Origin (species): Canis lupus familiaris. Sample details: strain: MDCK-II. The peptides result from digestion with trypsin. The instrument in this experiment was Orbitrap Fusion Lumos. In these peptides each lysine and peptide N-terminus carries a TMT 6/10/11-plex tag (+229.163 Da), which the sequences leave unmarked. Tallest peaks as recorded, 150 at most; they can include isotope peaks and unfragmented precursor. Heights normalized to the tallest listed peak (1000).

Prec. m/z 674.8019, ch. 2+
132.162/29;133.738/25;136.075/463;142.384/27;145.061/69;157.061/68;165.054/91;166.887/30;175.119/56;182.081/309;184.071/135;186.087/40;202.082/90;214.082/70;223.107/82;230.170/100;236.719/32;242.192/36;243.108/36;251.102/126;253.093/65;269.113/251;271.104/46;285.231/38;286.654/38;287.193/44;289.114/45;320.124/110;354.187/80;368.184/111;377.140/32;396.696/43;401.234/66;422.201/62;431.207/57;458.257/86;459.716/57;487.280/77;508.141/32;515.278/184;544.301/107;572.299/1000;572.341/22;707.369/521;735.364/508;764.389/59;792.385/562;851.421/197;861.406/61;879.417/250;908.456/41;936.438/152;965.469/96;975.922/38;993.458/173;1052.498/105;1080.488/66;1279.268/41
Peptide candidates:
- GGGGGGYGSGGSSY: 0.99
Formula: C53[13C]4H82N15[15N]O22
Calculated mass: 1347.5894 Da
Error: -0.1 ppm
Bond coverage: 12 of 13
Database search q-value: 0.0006
Protein's organism: Homo sapiens
Observed mass: 1347.589 Da
Assigned peaks:
572.299,b6+
792.385,b8+
707.369,a7+
735.364,b7+
136.075,Y immonium
182.081,y1+
269.113,y2+
879.417,b9+
851.421,a9+
515.278,b5+
993.458,b11+
936.438,b10+
184.071,int GSG-H2O
251.102,y2-H2O+
544.301,a6+
1052.498,a12+
230.170,intact tag
965.469,a11+
202.082,int GSG
458.257,b4+
487.280,a5+
145.061,int GS
401.234,b3+
1080.488,b12+
861.406,b9-H2O+
764.389,a8+
289.114,int SGGS
287.193,b1+